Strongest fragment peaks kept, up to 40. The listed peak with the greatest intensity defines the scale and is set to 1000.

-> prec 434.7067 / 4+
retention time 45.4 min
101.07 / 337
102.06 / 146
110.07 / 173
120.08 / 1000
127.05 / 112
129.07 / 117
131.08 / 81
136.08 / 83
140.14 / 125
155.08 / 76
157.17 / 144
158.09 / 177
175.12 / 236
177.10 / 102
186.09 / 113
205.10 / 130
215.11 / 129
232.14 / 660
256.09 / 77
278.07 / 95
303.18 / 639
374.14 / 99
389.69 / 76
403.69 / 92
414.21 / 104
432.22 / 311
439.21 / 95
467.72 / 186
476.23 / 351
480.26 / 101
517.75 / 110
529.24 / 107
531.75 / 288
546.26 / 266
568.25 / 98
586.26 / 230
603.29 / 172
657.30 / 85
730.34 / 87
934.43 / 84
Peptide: FGQGAHHAAGQAGNEAGR, high, 99%
PTMs: none
Calculated mass: 1734.7935 Da
Matched intensity: 78%
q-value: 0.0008
Protein: Suprabasin (SBSN, Q6UWP8)
Species: Homo sapiens
Neutral mass: 1734.798 Da
Residues whose order the peaks leave open: F1-G2, Q3-A8
Ion assignments: imm Q = 101.07, imm E = 102.06, imm H = 110.07, imm F = 120.08, GA internal = 129.07, y_1-NH3 = 158.09, y_1 = 175.12, a_2 = 177.10, GQ internal = 186.09, b_2 = 205.10, y_2-NH3 = 215.11, y_2 = 232.14, y_3 = 303.18, b_8^2 = 403.69, y_4-H2O = 414.21, y_4 = 432.22, b_9^2 = 439.21, b_10^2 = 467.72, y_5-NH3 = 529.24, b_11^2 = 531.75, y_5 = 546.26, y_6-NH3 = 586.26, y_6 = 603.29, y_7-NH3 = 657.30, b_10 = 934.43

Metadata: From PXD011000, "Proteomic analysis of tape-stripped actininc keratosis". The biological material was derived from Homo sapiens. Tape-stripped stratum corneum; RapiGest extraction with sonication and heating, TCEP reduction, iodoacetamide alkylation, trypsin digestion, Oasis HLB desalting; label-free LC-MS/MS on Q Exactive. The sample: material: skin stratum corneum (tape strip); clinical group: normal skin. The digest was prepared with trypsin. MS2 spectra: HCD, acquired on Q Exactive.